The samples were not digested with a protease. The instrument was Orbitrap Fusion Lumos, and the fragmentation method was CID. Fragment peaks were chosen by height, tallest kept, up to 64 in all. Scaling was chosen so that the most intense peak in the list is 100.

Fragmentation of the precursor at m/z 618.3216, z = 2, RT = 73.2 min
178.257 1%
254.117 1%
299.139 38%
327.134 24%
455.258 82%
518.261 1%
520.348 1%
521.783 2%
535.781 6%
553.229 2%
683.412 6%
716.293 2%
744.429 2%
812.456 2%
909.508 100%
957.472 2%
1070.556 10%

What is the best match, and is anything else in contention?
1. YYPEYKLLF | 99%

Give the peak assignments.
y4 520.348
y5 683.412
y6 812.456
y7 909.508
y7++ 455.258
b2 327.134
b4 553.229
b5 716.293
b7 957.472
b8 1070.556
b8++ 535.781
a2 299.139
PEYK internal 518.261
PEYKLL internal 744.429

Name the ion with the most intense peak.
The ion y7 gives the peak at m/z 909.508; it corresponds to the last 7 residues (PEYKLLF), charge 1+.